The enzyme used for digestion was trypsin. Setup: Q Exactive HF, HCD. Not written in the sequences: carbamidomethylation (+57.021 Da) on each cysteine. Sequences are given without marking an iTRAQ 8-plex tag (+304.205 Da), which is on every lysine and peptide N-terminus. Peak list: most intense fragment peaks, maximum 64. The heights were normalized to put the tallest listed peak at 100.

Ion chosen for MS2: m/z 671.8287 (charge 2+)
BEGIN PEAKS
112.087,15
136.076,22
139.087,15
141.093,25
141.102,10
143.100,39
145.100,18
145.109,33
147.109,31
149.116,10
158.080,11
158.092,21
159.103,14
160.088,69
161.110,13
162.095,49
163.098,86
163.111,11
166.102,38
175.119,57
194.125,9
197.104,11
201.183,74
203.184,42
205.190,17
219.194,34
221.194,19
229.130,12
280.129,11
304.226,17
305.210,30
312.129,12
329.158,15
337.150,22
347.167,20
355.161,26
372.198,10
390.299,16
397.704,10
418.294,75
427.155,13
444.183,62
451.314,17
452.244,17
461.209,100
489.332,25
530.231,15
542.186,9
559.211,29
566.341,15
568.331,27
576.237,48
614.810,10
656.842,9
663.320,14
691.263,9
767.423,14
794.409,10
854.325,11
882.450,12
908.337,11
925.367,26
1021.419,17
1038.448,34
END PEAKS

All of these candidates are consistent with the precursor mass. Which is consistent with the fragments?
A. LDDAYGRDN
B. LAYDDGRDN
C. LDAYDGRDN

LAYDDGRDN, listed as B.

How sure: very high, 99%
Interpreted peaks: 112.09 = imm R-NH3; 136.08 = imm Y; 305.21 = whole tag; 329.16 = DGR internal; 390.30 = a1; 418.29 = b1; 444.18 = y4-NH3; 461.21 = y4; 489.33 = b2; 559.21 = y5-NH3; 576.24 = y5; 663.32 = precursor-NH3^2+; 691.26 = y6; 767.42 = b4; 854.33 = y7; 882.45 = b5; 908.34 = y8-NH3; 925.37 = y8